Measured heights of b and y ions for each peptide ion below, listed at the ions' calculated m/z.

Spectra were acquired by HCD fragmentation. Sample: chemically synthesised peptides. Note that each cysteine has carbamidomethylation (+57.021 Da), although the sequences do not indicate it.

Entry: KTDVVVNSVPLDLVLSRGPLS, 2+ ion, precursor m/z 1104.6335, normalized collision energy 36
1266.742  1000 (y12)
543.314  440 (b5)
941.578  350 (y9)
444.245  290 (b4)
642.382  290 (b6)
345.177  210 (b3)
729.425  160 (y7)
843.457  140 (b8)
616.341  130 (y6)
1365.810  110 (y13)
1452.842  110 (y14)
1566.885  90 (y15)
756.425  80 (b7)
230.150  70 (b2)
828.494  70 (y8)
1056.605  60 (y10)
529.309  50 (y5)
1665.953  30 (y16)
316.187  20 (y3)
633.874  20 (y12 2+)
683.409  20 (y13 2+)
740.424  20 (b14 2+)
918.533  20 (b17 2+)
1169.689  20 (y11)

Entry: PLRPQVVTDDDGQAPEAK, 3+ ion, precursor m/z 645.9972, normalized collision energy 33
592.357  1000 (b5)
691.425  1000 (b6)
444.245  810 (y4)
1146.491  450 (y11)
515.282  400 (y5)
790.493  330 (b7)
700.362  320 (y7)
147.113  300 (y1)
1045.443  250 (y10)
218.150  240 (y2)
367.245  240 (b3)
930.416  200 (y9)
296.682  190 (b5 2+)
346.216  190 (b6 2+)
815.389  180 (y8)
446.274  130 (b8 2+)
1245.559  100 (y12)
891.541  80 (b8)
211.144  60 (b2)
395.750  60 (b7 2+)
347.193  40 (y3)
643.341  40 (y6)
711.355  40 (b13 2+)
232.653  30 (b4 2+)

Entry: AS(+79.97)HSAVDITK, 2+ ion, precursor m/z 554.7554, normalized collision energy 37
248.160  1000 (y2)
733.409  920 (y7)
147.113  820 (y1)
361.245  440 (y3)
646.377  310 (y6)
476.271  180 (y4)
435.738  160 (y8 2+)
575.340  150 (y5)
870.468  30 (y8)

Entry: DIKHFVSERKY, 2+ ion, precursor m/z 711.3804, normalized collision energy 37
928.489  1000 (y7)
1065.548  560 (y8)
781.420  550 (y6)
533.277  390 (y8 2+)
682.352  280 (y5)
466.277  180 (y3)
597.325  80 (y9 2+)
310.176  70 (y2)
595.320  50 (y4)
641.341  50 (b5)
1193.643  50 (y9)
653.867  40 (y10 2+)
182.081  30 (y1)
494.272  30 (b4)
229.118  20 (b2)
464.748  20 (y7 2+)
620.844  20 (b10 2+)
740.409  20 (b6)
357.213  10 (b3)

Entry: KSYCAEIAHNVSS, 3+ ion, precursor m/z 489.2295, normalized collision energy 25
637.303  1000 (b11 2+)
587.769  700 (b10 2+)
680.819  690 (b12 2+)
106.050  370 (y1)
193.082  200 (y2)
739.308  160 (b6)
610.265  110 (b5)
530.748  90 (b9 2+)
614.289  70 (y6)
370.158  60 (b6 2+)
539.228  60 (b4)
727.373  60 (y7)
270.118  30 (b4 2+)
305.636  20 (b5 2+)
364.190  20 (y7 2+)
379.198  20 (b3)
852.392  20 (b7)
856.416  20 (y8)
923.429  20 (b8)
426.700  10 (b7 2+)
543.252  10 (y5)

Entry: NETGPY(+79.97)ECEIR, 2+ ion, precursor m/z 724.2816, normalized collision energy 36
523.704  1000 (y7 2+)
1103.423  630 (y8)
1046.401  450 (y7)
175.119  360 (y1)
288.203  320 (y2)
552.215  320 (y8 2+)
244.093  310 (b2)
949.349  270 (y6)
577.276  260 (y4)
706.319  250 (y5)
1204.470  220 (y9)
417.246  90 (y3)
345.140  70 (b3)
602.739  40 (y9 2+)

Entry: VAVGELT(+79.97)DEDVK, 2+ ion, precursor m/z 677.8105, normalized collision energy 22
592.758  1000 (y10 2+)
1085.440  550 (y9)
171.113  300 (b2)
270.181  190 (b3)
246.181  150 (y2)
899.376  150 (y7)
147.113  130 (y1)
456.245  130 (b5)
786.292  130 (y6)
1184.508  130 (y10)
569.329  80 (b6)
1109.440  80 (b10)
1208.508  70 (b11)
1255.545  60 (y11)
327.203  40 (b4)
490.251  40 (y4)

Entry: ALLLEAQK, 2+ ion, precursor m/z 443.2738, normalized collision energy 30
701.419  1000 (y6)
588.335  700 (y5)
185.128  530 (b2)
475.251  400 (y4)
346.208  280 (y3)
147.113  190 (y1)
298.213  130 (b3)
275.171  80 (y2)
351.213  70 (y6 2+)
814.503  40 (y7)

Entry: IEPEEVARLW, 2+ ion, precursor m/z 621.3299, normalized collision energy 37
773.430  1000 (y6)
902.473  900 (y7)
999.526  900 (y8)
644.388  470 (y5)
545.319  360 (y4)
500.267  300 (y8 2+)
243.134  170 (b2)
474.282  90 (y3)
205.097  60 (y1)
318.181  40 (y2)
1128.568  30 (y9)
924.479  20 (b8)

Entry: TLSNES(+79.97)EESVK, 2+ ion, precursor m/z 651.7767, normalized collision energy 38
215.139  1000 (b2)
147.113  670 (y1)
333.213  600 (y3)
462.256  440 (y4)
1088.414  300 (y9)
591.298  240 (y5)
246.181  200 (y2)
758.297  100 (y6)
302.171  60 (b3)
501.195  40 (y8 2+)